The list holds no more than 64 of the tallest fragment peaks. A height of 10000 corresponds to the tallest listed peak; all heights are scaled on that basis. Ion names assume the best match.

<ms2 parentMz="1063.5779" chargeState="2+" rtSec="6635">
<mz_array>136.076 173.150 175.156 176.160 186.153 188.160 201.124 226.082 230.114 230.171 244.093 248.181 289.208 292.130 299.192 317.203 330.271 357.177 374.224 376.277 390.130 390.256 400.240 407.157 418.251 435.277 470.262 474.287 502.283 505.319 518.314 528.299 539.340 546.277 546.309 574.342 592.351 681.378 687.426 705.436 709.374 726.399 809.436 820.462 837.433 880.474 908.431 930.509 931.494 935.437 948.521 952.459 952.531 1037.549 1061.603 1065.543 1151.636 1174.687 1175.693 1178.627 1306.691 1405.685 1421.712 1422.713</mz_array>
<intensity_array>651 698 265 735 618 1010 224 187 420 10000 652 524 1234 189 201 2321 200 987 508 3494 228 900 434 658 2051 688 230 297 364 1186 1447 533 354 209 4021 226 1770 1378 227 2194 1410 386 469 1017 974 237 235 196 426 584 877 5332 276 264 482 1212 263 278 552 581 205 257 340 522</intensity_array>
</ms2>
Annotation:
ion	m/z
y1	376.28
y2	505.32
y3	592.35
y4	705.44
y5	820.46
y6	948.52
y7	1061.60
y8	1174.69
b1	317.20
b2	418.25
b3	546.31
b4	709.37
b5	837.43
b6	952.46
b7	1065.54
b8	1178.63
b9	1306.69
b10	1421.71
y3-H2O	574.34
y4-H2O	687.43
y6-H2O	930.51
y6-NH3	931.49
b2-H2O	400.24
b3-H2O	528.30
b6-NH3	935.44
a1	289.21
a2	390.26
a3	518.31
a4	681.38
a5	809.44
a7	1037.55
internal LS	201.12
internal TQ	230.11
internal QD	244.09
internal QY	292.13
internal QDL	357.18
internal YQD	407.16
internal QDLL	470.26
Y immonium	136.08
intact tag	230.17
b10 isotope	1422.71
Top candidate: [TMT6plex]-STQYQDLLQDLSEK[TMT6plex], very strong
Mods: a TMT 6/10/11-plex tag on the N-terminus and a TMT 6/10/11-plex tag on K14
Elemental formula: C87[13C]8H154N20[15N]2O32
Precursor mass error: +4.9 ppm
Cleavages seen: 13 of 13
Protein match: Microtubule-actin cross-linking factor 1, isoforms 1/2/3/4 (Macf1, Q9QXZ0)
Precursor neutral mass: 2125.141 Da
Order not fixed by the main ion series: none

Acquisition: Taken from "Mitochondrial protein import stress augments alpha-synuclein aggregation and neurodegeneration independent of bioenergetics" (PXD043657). Taxon: Mus musculus. Conditions of this sample: material: spinal cord, Triton X-100 insoluble fraction; extract: 0.5% Triton X-100 insoluble fraction. Digestion was done with trypsin. Which instrument? Orbitrap Fusion Lumos.